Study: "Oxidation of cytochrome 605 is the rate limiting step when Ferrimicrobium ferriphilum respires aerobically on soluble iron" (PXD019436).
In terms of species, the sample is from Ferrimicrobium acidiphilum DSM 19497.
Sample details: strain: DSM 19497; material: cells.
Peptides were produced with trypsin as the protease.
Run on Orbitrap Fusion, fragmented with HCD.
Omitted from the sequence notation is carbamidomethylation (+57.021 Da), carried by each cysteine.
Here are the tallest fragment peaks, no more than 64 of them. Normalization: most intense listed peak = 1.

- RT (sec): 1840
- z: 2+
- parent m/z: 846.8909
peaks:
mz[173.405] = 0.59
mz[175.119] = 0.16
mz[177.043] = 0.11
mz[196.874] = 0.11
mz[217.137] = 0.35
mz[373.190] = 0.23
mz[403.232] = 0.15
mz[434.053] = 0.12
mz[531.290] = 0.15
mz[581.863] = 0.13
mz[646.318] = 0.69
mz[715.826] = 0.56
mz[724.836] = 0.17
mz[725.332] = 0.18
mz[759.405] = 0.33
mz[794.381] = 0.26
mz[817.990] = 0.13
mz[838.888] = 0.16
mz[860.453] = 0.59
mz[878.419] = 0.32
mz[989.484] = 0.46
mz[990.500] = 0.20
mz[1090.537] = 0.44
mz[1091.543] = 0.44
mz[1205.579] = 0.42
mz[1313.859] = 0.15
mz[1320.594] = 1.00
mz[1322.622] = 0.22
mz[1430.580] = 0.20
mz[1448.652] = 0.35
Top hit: MLQDDTETIDQVER (firm, 99%)
Modifications: none
Theoretical neutral mass: 1691.7672 Da
Error: +0.0 ppm
Explained intensity: 71%
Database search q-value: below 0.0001
Protein match: L-glutamate gamma-semialdehyde dehydrogenase (rocA1, A0A0D8FXG3)
Position in protein: 1-14
Species: Ferrimicrobium acidiphilum
Order not shown by the fragments: M1-L2, V12-E13
Annotated peaks: 1320.594 [y11], 646.318 [y5], 860.453 [y7], 715.826 [y12-H2O++], 989.484 [y8], 1091.543 [y9 13C], 1090.537 [y9], 1205.579 [y10], 217.137 [a2], 1448.652 [y12], 759.405 [y6], 373.190 [b3], 725.332 [y12++ 13C], 724.836 [y12++], 175.119 [y1], 531.290 [y4], 403.232 [y3]